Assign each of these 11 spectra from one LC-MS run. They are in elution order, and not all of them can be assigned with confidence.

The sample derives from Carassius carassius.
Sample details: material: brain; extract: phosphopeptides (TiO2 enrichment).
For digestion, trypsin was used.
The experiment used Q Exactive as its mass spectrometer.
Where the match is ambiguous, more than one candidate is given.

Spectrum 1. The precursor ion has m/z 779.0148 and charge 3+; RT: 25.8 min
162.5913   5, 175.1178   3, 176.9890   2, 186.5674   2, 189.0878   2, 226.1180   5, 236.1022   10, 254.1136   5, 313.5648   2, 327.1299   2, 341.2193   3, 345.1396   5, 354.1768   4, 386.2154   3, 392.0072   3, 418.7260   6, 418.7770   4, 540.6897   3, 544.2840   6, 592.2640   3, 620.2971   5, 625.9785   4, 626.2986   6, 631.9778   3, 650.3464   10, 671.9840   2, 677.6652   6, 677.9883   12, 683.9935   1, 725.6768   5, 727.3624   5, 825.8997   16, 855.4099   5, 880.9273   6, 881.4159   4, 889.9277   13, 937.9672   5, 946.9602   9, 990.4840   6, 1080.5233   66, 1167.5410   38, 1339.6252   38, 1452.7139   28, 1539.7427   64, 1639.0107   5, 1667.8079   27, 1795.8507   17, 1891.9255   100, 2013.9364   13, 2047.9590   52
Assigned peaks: y1+ +R 175.12, y3+ +PN 386.22, y5+ +GT 544.28, y8+ +SHS 855.41, y10+ +PQ 1080.52, y11+ +S 1167.54, y13+ +TA 1339.63, y14+ +L 1452.71, y15+ +S 1539.74, y16+ +Q 1667.81, y17+ +Q 1795.85, y18++ +P 946.96, y19++ +S 990.48, b2+ +TS 189.09, y16-NH3++ 825.90, y17-NH3++ 889.93, y18-H2O++ 937.97, b4-H3PO4+ 345.14, internal PQ 226.12, internal PQQ 354.18
Candidate peptides:
1) TSS(ph)SPQQSLTASPQSHSGTPNR: tentative
2) TSSS(ph)PQQSLTASPQSHSGTPNR: speculative
3) TS(ph)SSPQQSLTASPQSHSGTPNR: speculative

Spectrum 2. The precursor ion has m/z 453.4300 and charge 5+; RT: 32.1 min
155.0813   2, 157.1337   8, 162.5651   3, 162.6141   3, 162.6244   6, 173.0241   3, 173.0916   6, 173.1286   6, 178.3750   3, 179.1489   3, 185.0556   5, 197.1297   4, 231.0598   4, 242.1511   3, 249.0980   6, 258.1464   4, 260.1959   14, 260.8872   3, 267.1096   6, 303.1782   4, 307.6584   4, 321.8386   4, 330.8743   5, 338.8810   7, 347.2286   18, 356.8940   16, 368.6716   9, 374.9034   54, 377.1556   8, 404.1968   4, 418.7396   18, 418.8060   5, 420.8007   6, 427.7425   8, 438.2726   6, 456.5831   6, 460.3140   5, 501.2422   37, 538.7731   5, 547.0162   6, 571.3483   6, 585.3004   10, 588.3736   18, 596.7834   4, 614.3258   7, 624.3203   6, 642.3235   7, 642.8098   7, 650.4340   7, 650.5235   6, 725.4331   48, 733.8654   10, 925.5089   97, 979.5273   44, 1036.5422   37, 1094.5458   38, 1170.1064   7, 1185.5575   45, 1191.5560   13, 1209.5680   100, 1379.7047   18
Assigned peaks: y2+ +LK 260.20, y3+ +S 347.23, y4+ +L 460.31, y5+ +Q 588.37, y6+ +H 725.43, y7++ +E 427.74, y8+ +A 925.51, y10++ +DE 585.30, y11++ +D 642.81, b2+ +KE 258.15, b8+ 979.53, b9+ +D 1094.55, b10+ +D 1209.57, y5-NH3+ 571.35, y7-H2O++ 418.74, y9-H2O+ 1036.54, b5-NH3++ 303.18, b9-H2O++ 538.77, b10-H2O+ 1191.56, b10-NH3++ 596.78, internal DD 231.06, internal QL 242.15, internal EH-H2O 249.10, internal EH 267.11
Candidate peptides:
1) KEHKVELDDDEAEHQLSLK: firm

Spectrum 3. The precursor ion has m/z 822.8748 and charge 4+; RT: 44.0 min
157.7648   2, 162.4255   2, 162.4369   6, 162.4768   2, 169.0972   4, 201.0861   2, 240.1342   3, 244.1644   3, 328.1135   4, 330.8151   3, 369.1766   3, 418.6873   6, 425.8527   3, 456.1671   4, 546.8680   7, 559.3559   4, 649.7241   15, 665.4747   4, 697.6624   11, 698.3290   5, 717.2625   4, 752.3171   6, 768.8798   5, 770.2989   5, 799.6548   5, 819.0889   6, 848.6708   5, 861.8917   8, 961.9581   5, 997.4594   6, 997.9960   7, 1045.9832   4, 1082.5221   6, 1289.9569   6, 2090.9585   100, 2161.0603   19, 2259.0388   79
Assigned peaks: y2+ +PK 244.16, y14++ 768.88, y16++ +GE 861.89, y18++ +AE 961.96, y19++ +A 997.46, y20+ +P 2090.96, y20++ 1045.98, y20+++ 697.66, y22+ +PA 2259.04, b8+ 717.26, y22-H3PO4+ 2161.06, b3-H2O+ 328.11, b5-H2O+ 456.17, b9-H2O+ 770.30, internal PA 169.10, internal EA 201.09, internal APA 240.13, internal PAAE 369.18
Candidate peptides:
1) ESEAGAGDAIEPAPAAEGEAAKPEGEATKET(ph)PK: fair
2) ESEAGAGDAIEPAPAAEGEAAKPEGEAT(ph)KETPK: speculative

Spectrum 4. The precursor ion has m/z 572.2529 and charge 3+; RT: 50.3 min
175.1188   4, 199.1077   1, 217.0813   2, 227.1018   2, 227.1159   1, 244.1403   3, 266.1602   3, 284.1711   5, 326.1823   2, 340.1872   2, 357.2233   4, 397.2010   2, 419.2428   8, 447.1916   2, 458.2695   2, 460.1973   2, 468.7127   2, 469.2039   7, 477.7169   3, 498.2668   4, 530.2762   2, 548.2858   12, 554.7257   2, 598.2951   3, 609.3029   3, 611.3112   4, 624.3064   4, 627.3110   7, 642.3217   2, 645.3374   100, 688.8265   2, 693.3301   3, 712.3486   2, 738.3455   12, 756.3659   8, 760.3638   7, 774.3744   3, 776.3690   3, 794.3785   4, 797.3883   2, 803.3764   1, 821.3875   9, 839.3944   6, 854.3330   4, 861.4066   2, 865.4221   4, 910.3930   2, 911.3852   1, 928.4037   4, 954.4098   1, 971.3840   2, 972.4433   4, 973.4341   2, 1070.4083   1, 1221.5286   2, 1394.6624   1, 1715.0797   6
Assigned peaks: y1+ +R 175.12, y3+ +IM 419.24, y4+ +E 548.29, y5+ +P 645.34, y6+ +D 760.36, y7+ +T 861.41, b2+ +SR 244.14, b3+ +L 357.22, b4+ +T 458.27, b7+ +S(ph)DN 854.33, b9+ +TD 1070.41, y4-H2O+ 530.28, b2-NH3+ 227.12, b6-H3PO4+ 642.32, b7-H3PO4+ 756.37, b9-H3PO4+ 972.44, internal PE-CO 199.11, internal TD 217.08, internal PE 227.10, internal PEI 340.19
Candidate peptides:
1) SRLTS(ph)DNTDPEIMR: good

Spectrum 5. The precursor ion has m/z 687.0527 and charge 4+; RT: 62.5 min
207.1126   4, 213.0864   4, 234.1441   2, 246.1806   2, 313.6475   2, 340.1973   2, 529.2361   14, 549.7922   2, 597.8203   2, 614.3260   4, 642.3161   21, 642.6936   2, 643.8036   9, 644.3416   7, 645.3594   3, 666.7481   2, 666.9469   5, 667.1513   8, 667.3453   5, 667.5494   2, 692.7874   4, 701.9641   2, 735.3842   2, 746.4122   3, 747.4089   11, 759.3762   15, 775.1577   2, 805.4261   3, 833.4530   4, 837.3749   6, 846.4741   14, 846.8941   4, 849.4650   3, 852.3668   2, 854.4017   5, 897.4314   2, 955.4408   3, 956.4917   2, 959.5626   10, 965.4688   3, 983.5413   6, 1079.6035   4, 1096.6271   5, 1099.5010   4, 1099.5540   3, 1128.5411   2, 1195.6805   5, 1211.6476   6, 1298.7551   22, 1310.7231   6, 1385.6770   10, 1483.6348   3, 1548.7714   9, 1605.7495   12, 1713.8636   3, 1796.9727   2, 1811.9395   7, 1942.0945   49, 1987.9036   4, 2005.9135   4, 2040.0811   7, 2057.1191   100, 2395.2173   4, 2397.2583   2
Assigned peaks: y2+ +SK 234.14, y12++ 692.79, y13+ +V 1483.63, y15++ +GY 852.37, y19+++ 701.96, b5+ 529.24, b6+ +I 642.32, b8+ +PD 854.40, b9+ +T 955.44, b11+ +SG 1099.50, y9-H3PO4+ 965.47, y10-H3PO4+ 1128.54, y12-H3PO4++ 643.80, y13-H3PO4+ 1385.68, y15-H3PO4+ 1605.75, y16-H3PO4++ 846.89, y19-H3PO4+ 2005.91, b8-NH3+ 837.37, b17-NH3++ 897.43, a6+ 614.33
Candidate peptides:
1) AGREDIPDTSGYVSAYKGQGS(ph)YESK: fair
2) AGREDIPDTSGYVSAYKGQGSYES(ph)K: speculative

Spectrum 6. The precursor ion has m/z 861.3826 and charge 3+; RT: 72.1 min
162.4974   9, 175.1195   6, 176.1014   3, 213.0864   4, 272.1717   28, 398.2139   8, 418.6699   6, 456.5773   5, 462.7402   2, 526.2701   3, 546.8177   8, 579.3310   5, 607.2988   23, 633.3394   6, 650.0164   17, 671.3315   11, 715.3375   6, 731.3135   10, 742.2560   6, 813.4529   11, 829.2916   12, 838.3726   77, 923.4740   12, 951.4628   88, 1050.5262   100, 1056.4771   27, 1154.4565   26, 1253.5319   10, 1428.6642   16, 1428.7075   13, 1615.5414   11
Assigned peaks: y1+ +R 175.12, y2+ +P 272.17, y6+ 742.26, y7+ +S 829.29, y10+ +PDI 1154.46, b8+ 838.37, b9+ +I 951.46, b10+ +V 1050.53, b11++ +Y 607.30, b12++ +Q 671.33, b13+ +S 1428.71, y4-H3PO4+ 398.21, y7-H3PO4+ 731.31, y10-H3PO4+ 1056.48, a9+ 923.47, internal PD 213.09
Candidate peptides:
1) ARTDHGAEIVYQSPDISMDGS(ph)PR: firm

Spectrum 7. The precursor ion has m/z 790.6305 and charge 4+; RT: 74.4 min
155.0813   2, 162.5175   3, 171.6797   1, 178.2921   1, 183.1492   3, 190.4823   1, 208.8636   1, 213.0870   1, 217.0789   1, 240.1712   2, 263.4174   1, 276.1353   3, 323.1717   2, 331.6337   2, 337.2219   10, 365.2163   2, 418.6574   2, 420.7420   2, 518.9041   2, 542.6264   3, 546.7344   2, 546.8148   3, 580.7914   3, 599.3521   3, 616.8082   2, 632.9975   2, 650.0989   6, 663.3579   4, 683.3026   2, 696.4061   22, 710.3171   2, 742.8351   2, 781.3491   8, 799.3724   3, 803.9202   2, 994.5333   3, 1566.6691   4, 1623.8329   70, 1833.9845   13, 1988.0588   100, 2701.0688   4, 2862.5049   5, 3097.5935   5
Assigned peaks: y5+ 599.35, y6+ +P 696.41, y18+ 1833.98, y20+ +PG 1988.06, y20++ 994.53, y20+++ 663.36, y16-NH3++ 803.92, internal PG 155.08, internal FQ 276.14, internal QPP 323.17, internal PGPI 365.22
Candidate peptides:
1) SASTS(ph)PSQAFQPGPIPSSGAGSQKQPPQLNK: speculative
2) S(ph)ASTSPSQAFQPGPIPSSGAGSQKQPPQLNK: speculative
3) SAS(ph)TSPSQAFQPGPIPSSGAGSQKQPPQLNK: speculative
4) SASTSPS(ph)QAFQPGPIPSSGAGSQKQPPQLNK: speculative

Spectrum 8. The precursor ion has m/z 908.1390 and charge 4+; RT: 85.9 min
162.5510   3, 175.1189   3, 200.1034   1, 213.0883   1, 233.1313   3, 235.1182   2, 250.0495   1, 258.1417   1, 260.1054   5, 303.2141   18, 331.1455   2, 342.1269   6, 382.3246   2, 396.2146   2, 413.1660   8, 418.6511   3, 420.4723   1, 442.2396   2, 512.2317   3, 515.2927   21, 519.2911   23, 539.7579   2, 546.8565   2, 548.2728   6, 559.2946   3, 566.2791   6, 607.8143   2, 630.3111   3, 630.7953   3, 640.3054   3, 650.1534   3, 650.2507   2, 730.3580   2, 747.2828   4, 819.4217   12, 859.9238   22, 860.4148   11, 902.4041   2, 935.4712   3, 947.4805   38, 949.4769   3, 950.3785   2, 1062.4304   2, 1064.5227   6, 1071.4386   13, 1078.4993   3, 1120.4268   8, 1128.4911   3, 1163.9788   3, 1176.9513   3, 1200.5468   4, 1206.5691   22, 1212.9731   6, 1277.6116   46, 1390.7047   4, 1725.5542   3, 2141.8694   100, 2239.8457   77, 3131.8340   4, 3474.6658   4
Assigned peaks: y1+ +R 175.12, y2+ +K 303.21, y4+ +PD 515.29, y5+ +D 630.31, y19+ 2239.85, y19++ 1120.43, y19+++ 747.28, y20++ +I 1176.95, b5+ 566.28, b8+ +PGV 819.42, b9+ +Q 947.48, b10+ +M 1078.50, b10++ 539.76, b11+ +Q 1206.57, b12+ +A 1277.61, b13+ +I 1390.70, y19-H3PO4+ 2141.87, y19-H3PO4++ 1071.44, b5-H2O+ 548.27, b12-NH3++ 630.80, b23-H3PO4++ 1200.55, a2+ 233.13, internal QA 200.10, internal DP 213.09, internal PH 235.12, internal QM 260.11, internal MQA 331.15, internal PED 342.13, internal PEDA 413.17, internal PEDAV 512.23, internal PHAPGV 559.29
Candidate peptides:
1) M(ox)LPHAPGVQMQAIPEDAVQEDS(ph)GDEEEDPDKR: good

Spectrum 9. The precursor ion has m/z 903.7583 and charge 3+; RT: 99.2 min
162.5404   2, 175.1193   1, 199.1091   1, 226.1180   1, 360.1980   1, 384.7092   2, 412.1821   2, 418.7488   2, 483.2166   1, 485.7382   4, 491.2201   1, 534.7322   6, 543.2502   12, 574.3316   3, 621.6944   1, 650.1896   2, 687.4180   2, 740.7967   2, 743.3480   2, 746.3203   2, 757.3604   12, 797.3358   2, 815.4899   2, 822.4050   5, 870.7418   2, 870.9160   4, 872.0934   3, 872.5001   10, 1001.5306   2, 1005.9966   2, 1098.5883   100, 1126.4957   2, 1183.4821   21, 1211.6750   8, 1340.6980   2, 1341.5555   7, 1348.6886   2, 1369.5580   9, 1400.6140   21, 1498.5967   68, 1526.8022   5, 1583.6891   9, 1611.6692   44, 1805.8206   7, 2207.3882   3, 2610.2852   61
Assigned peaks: y1+ +R 175.12, y3+ +GQ 360.20, y5+ +TL 574.33, y6+ +I 687.42, y8+ +GQ 872.50, y9+ +E 1001.53, y10+ +P 1098.59, y11+ +I 1211.68, y12+ +E 1340.70, y13+ +W 1526.80, b9++ 534.73, b10+ +D 1183.48, b11+ +W 1369.56, b12+ +E 1498.60, b13+ +I 1611.67, b7-H3PO4++ 384.71, b9-H3PO4++ 485.74, b10-H3PO4++ 543.25, b12-H3PO4+ 1400.61, b12-H2O++ 740.80, b13-H3PO4++ 757.36, b13-H2O++ 797.34, a11+ 1341.56, a13+ 1583.69, internal PEGQ 412.18
Candidate peptides:
1) TLGRRDS(ph)SDDWEIPEGQITLGQR: fair
2) T(ph)LGRRDSSDDWEIPEGQITLGQR: speculative
3) TLGRRDSS(ph)DDWEIPEGQITLGQR: speculative

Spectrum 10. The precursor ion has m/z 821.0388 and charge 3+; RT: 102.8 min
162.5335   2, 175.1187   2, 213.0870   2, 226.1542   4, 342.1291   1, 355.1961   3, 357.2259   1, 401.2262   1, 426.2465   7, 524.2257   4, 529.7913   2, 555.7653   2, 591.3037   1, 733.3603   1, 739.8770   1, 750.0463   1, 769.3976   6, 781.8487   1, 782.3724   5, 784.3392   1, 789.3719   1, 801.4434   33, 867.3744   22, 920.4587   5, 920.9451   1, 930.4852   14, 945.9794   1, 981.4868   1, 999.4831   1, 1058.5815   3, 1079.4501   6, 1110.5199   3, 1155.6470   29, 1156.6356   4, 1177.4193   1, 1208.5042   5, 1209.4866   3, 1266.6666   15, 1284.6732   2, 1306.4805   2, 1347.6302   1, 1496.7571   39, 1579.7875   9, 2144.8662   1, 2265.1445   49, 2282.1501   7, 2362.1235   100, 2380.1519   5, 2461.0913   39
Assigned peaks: y1+ +R 175.12, y4+ +WVM 591.30, y6+ +PI 801.44, y6++ 401.23, y7+ +E 930.49, y8+ +K 1058.58, y8++ 529.79, y9+ +P 1155.65, y10+ +E 1284.67, y12+ +PD 1496.76, b3+ +TVR 357.23, b4+ +S(ph) 524.23, b6+ +PY 784.34, b9+ +T(ph)PD 1177.42, b10+ +E 1306.48, y10-H2O+ 1266.67, y12-H2O++ 739.88, y13-H3PO4+ 1579.79, y15-H3PO4++ 920.46, b4-H3PO4+ 426.25, b7-H3PO4+ 867.37, b9-H3PO4+ 1079.45, b10-H3PO4+ 1208.50, b13-H3PO4++ 781.85, precursor+ 2461.09, internal PD 213.09, internal PK 226.15, internal PDE 342.13, internal EPK 355.20
Candidate peptides:
1) TVRS(ph)PYT(ph)PDEPKEPIWVMR: firm

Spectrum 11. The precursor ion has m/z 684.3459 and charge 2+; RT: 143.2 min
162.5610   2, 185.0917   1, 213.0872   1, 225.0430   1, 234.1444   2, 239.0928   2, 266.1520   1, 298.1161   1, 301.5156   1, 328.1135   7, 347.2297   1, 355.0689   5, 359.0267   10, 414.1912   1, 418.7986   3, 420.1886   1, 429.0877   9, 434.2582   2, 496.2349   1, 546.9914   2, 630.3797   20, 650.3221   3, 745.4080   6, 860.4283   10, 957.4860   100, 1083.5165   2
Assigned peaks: y2+ +SK 234.14, y3+ +L 347.23, y4+ +S 434.26, y6+ +PV 630.38, y7+ +D 745.41, y8+ +D 860.43, y9+ +P 957.49, b2+ +(pyro)-QW 298.12, internal PD-CO 185.09, internal PD 213.09, internal PDD 328.11
Candidate peptides:
1) (pyro)-QWLPDDPVSLSK: firm